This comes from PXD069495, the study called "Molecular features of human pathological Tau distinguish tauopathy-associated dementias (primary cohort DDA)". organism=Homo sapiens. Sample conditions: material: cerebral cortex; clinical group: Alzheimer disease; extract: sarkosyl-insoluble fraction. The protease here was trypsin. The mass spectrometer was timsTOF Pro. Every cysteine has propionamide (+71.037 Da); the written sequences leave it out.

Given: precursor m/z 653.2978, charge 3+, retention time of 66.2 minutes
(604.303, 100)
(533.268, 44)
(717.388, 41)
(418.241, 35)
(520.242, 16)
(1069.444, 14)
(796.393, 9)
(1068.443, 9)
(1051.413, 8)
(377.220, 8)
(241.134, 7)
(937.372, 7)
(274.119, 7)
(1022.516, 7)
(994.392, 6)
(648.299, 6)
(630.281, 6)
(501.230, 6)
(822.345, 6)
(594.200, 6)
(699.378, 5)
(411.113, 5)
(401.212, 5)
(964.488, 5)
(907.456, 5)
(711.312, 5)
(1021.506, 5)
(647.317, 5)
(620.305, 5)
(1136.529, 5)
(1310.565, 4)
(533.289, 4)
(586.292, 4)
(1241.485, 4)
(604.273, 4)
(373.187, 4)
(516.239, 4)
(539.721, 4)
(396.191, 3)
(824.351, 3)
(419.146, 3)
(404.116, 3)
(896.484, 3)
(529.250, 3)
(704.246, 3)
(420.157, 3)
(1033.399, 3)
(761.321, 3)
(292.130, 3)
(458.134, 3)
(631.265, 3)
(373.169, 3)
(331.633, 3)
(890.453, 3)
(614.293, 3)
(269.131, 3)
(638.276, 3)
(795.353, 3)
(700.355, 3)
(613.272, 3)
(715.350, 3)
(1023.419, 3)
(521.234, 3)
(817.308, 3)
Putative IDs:
  FSGLDQCDGGW[+3.9949]LADGSVR (fairly confident, 90%)
Mods: oxidation to kynurenine on W11 | Chemical formula: C82H124N24O30S | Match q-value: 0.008 | Source protein: Hyaluronan and proteoglycan link protein 2 (HAPLN2, Q9GZV7) | Position in protein: 284-301 | Organism: Homo sapiens | Order not fixed by the main ion series: S2-G3, L4-D5, G15-R18
Assigned peaks:
- 604.303: y_6
- 533.268: y_5
- 717.388: y_7
- 418.241: y_4
- 520.242: b_5
- 1051.413: b_10
- 937.372: b_8
- 274.119: b_3-H2O
- 994.392: b_9
- 648.299: b_6
- 822.345: b_7
- 699.378: y_7-H2O
- 401.212: y_4-NH3
- 964.488: y_9
- 907.456: y_8
- 711.312: y_13-NH3(2+)
- 1021.506: y_10
- 620.305: a_6
- 1136.529: y_11
- 586.292: y_6-H2O
- 1241.485: b_11
- 604.273: y_17(3+)
- 516.239: y_5-NH3
- 1033.399: b_10-H2O
- 292.130: b_3
- 373.169: internal-SGLD
- 700.355: y_7-NH3
- 1023.419: a_10